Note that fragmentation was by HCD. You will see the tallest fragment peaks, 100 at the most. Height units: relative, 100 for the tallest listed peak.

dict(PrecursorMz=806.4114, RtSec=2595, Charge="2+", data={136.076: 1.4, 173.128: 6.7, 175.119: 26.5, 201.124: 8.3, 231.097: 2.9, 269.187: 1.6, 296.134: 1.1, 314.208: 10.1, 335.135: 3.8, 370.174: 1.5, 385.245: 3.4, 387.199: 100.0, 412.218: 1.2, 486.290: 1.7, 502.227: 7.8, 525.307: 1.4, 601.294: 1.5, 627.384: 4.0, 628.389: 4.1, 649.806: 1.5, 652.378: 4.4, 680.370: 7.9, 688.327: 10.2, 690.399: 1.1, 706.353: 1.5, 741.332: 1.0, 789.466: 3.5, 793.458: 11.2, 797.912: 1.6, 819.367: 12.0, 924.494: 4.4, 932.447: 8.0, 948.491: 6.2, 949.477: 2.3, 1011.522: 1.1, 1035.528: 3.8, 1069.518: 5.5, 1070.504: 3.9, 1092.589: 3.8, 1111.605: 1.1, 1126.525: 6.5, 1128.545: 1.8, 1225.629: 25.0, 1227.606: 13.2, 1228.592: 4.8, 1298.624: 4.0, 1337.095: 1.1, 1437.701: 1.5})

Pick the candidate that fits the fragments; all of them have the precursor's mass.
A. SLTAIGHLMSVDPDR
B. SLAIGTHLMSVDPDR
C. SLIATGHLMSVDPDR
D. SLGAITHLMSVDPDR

Option C. Totals of matched b and y ions: 18 for A, 17 for B, 22 for C and 16 for D.

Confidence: 0.99
Peaks accounted for:
387.20,y3
175.12,y1
1225.63,b12
819.37,y7
793.46,b8
688.33,y6
314.21,b3
201.12,b2
932.45,y8
680.37,b7
502.23,y4
173.13,a2
1126.53,y10
1069.52,y9
652.38,a7
924.49,b9
1298.62,y12
1092.59,b11-18
385.25,b4
486.29,b5
649.81,y12^2+
370.17,y3-17
1437.70,b14
706.35,y13^2+
601.29,y5
525.31,b6-18
1011.52,b10
296.13,internal-TGH